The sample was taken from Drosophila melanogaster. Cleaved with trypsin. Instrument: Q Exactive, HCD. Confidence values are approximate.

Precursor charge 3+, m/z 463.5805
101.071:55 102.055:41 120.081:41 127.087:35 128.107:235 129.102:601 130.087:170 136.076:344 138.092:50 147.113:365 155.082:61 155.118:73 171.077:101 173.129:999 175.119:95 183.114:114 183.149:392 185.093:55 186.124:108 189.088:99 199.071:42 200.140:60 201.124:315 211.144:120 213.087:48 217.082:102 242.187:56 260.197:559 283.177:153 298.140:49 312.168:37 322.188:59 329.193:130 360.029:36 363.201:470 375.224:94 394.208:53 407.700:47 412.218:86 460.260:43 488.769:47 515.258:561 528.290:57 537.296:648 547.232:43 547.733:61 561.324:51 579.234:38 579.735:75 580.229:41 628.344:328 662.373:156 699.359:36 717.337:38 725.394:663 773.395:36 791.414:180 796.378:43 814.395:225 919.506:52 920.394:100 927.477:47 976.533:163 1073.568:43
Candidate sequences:
1. VTDPGKETSVDLK - 0.99
Modified residues: none | Formula: C59H101N15O23 | Calculated monoisotopic mass: 1387.7195 Da | Mass error: +0.1 ppm | Explained intensity: 55% | Backbone bonds with an ion: 10 of 12 | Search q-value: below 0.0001 | Source protein: T-complex protein 1 subunit delta (CCT4, Q9VK69) | Position in protein: 187-199 | Species: Drosophila melanogaster | Measured neutral mass: 1387.720 Da
Ions assigned:
mz,ion
173.129,a2
537.296,y10++
129.102,y1-H2O
260.197,y2
147.113,y1
201.124,b2
791.414,y7
130.087,y1-NH3
976.533,y9
662.373,y6
283.177,int. PGK
183.114,b2-H2O
186.124,int. GK
217.082,int. TD
171.077,int. TS-H2O
189.088,int. TS
375.224,y3
412.218,int. PGKE
155.082,int. PG
528.290,y10-H2O++
242.187,y2-H2O
185.093,int. DP-CO
919.506,y8
561.324,y5
298.140,b3-H2O
213.087,int. DP
488.769,y9++
460.260,y8++
199.071,int. TD-H2O
102.055,imm. E
127.087,int. PG-CO